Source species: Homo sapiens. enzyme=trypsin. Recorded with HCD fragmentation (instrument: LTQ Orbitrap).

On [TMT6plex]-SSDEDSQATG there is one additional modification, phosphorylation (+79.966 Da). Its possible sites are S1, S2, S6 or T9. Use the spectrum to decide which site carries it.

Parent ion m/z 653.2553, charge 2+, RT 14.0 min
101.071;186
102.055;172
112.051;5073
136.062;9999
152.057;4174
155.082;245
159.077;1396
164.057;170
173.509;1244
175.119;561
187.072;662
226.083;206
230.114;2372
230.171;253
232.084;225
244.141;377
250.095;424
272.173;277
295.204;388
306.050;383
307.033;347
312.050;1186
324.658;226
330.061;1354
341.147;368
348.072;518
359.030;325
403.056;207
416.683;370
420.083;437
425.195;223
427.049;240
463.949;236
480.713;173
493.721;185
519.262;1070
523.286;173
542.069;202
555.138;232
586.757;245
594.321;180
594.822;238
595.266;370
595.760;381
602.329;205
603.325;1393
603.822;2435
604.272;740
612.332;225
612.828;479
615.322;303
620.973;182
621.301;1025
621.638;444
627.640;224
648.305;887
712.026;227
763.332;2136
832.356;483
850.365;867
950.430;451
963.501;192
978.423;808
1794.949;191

The site turns out to be T9: [TMT6plex]-SSDEDSQAT[Phospho]G. With the modification on T9 there is a fit to b6 at 850.365 and b7 at 978.423; with it on S6 there is not. Placement on T9 fits b3 at 519.262, b4 at 648.305 and b5 at 763.332; placement on S2 does not. b3 at 519.262, b4 at 648.305 and b5 at 763.332 can be explained by T9 but not by S1.

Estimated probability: 0.98
Ion assignments: 519.262 b3, 648.305 b4, 763.332 b5, 850.365 b6, 978.423 b7, 159.077 y2-H3PO4, 230.114 y3-H3PO4, 832.356 b6-H2O, 950.430 a7, 604.272 parent-H3PO4++, 101.071 immonium Q, 102.055 immonium E, 230.171 whole tag